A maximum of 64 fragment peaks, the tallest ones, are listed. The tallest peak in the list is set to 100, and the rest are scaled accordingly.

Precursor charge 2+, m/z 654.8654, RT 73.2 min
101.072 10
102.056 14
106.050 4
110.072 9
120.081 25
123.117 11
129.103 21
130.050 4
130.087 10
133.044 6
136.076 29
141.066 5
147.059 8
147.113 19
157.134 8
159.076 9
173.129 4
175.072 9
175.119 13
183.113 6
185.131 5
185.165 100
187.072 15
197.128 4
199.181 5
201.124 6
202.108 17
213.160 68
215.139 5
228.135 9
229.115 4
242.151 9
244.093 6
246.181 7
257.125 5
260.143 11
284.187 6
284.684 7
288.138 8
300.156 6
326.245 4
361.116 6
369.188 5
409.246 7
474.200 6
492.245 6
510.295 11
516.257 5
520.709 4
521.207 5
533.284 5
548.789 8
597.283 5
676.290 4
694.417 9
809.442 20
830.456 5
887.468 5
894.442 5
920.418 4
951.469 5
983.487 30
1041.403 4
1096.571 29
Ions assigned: 147.113 (y1+ +K) | 246.181 (y2+ +V) | 409.246 (y3+ +Y) | 510.295 (y4+ +T) | 694.417 (y6+ +AL) | 809.442 (y7+ +D) | 983.487 (y8+ +C[Propionamide]) | 492.245 (y8++) | 1096.571 (y9+ +L) | 548.789 (y9++) | 213.160 (b2+ +LV) | 326.245 (b3+ +L) | 129.103 (y1-H2O+) | 130.087 (y1-NH3+) | 185.165 (a2+) | 157.134 (int AL-CO) | 159.076 (int DA-CO) | 185.131 (int AL) | 187.072 (int DA) | 197.128 (int LT-H2O) | 215.139 (int LT) | 260.143 (int LC[Propionamide]-CO) | 288.138 (int LC[Propionamide]) | 300.156 (int DAL) | 361.116 (int C[Propionamide]DA) | 474.200 (int LC[Propionamide]DA) | 136.076 (imm(Y))
Assignment: LVLC[Propionamide]DALTYVK
Confidence: 90%
Mods: propionamide on C4 | Molecular formula: C60H101N13O17S | Calculated monoisotopic mass: 1307.7159 Da | Precursor mass error: +0.3 ppm | Explained intensity: 64% | Cleavages seen: 8 of 10 | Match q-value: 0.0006 | Neutral mass: 1307.716 Da

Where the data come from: Enzyme used for proteolysis: trypsin. Recorded with HCD fragmentation (instrument: Q Exactive HF-X).